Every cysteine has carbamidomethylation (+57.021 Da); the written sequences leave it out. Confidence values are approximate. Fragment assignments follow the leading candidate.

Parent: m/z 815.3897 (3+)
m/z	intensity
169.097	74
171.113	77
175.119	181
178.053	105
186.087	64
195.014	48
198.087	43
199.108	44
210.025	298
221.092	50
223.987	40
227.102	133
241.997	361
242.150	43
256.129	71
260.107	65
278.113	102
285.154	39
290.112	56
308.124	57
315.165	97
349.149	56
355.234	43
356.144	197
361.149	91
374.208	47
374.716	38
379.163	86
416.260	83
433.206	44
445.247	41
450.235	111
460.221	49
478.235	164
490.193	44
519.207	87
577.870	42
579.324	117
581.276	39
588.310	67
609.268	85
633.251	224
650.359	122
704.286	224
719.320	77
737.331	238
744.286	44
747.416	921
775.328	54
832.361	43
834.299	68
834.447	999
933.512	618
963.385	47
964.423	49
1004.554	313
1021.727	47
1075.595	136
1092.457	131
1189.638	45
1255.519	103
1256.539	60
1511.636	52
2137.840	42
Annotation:
y1 +R	175.119
y3 +LQ	416.260
y4 +Y	579.324
y5 +A	650.359
y6 +P	747.416
y6²⁺	374.208
y7 +S	834.447
y8 +V	933.512
y9 +A	1004.554
y10 +A	1075.595
y11 +N	1189.638
b2 +YG	221.092
b3 +S	308.124
b4 +A	379.163
b5 +V	478.235
b6 +M	609.268
b7 +Q	737.331
b10 +PEE	1092.457
b11 +Y	1255.519
b14 +NAA	1511.636
b3-H2O	290.112
b4-H2O	361.149
b5-H2O	460.221
b7-H2O	719.320
a5	450.235
a6	581.276
int(PA)	169.097
int(AV)	171.113
int(NA)	186.087
int(PE-CO)	199.108
int(PE)	227.102
int(LQ)	242.150
int(SPA)	256.129
int(MQ)	260.107
int(YN)	278.113
int(GSAV)	315.165
int(YNA)	349.149
int(PEE)	356.144
int(PAYL)	445.247
int(PEEY)	519.207
int(PEEYN)	633.251
int(PEEYNA)	704.286
Candidate: YGSAVMQPEEYNAAVSPAYLQR
Posterior probability: 99%
Other possibilities: none in contention
Modified residues: none
Chemical formula: C108H162N28O35S
Mass error: -0.2 ppm
Matched intensity: 80%
Organism: Leishmania tarentolae
Measured neutral mass: 2443.147 Da
Order not shown by the fragments: Y1-G2, P8-E10, L20-Q21

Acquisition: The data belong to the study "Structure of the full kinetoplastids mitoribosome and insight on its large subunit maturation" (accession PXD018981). Species listed for the study: Leishmania tarentolae and Trypanosoma cruzi cruzi. Cleaved with trypsin. Fragmentation by HCD; spectra measured on Q Exactive.